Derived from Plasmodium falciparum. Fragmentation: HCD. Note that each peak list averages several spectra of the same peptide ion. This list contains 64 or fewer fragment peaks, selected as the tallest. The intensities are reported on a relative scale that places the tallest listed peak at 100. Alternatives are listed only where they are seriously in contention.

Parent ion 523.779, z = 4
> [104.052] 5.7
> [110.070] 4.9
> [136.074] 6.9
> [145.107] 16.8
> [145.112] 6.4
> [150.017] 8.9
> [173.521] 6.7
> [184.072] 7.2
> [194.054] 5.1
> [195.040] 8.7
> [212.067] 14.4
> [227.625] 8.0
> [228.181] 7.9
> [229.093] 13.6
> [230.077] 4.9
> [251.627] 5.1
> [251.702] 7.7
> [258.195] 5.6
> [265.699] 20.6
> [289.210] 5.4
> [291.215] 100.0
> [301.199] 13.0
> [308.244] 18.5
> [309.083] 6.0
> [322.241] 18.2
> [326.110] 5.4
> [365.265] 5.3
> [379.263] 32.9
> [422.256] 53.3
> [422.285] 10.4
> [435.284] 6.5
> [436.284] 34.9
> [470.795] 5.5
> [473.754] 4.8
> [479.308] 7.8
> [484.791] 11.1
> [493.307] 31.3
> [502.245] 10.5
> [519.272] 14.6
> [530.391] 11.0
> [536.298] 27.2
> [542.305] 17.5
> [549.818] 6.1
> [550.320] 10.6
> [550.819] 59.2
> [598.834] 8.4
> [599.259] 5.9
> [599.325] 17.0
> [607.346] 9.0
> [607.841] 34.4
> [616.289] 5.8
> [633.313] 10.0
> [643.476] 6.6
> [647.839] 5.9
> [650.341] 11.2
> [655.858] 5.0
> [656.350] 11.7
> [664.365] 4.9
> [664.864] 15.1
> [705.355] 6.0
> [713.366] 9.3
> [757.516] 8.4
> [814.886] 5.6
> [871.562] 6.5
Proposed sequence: (+144.10)-IK(+144.10)INNNDNNNNNMK(+144.10) (99%)
Calculated monoisotopic mass: 2091.0857 Da
Share of listed intensity explained: 71%
Residues whose order the peaks leave open: none
Fragment matches:
| m/z | ion |
|---|---|
| 291.215 | y1 |
| 422.256 | y2 |
| 536.298 | y3 |
| 650.341 | y4 |
| 258.195 | b1 |
| 530.391 | b2 |
| 265.699 | b2++ |
| 643.476 | b3 |
| 322.241 | b3++ |
| 757.516 | b4 |
| 379.263 | b4++ |
| 871.562 | b5 |
| 436.284 | b5++ |
| 493.307 | b6++ |
| 550.819 | b7++ |
| 607.841 | b8++ |
| 664.864 | b9++ |
| 633.313 | y4-NH3 |
| 484.791 | b6-NH3++ |
| 542.305 | b7-NH3++ |
| 598.834 | b8-H2O++ |
| 599.325 | b8-NH3++ |
| 655.858 | b9-H2O++ |
| 656.350 | b9-NH3++ |
| 713.366 | b10-NH3++ |
| 519.272 | precursor-H2O++++ |
| 229.093 | int. NN |
| 230.077 | int. ND |
| 104.052 | immonium M |
| 145.107 | tag ion |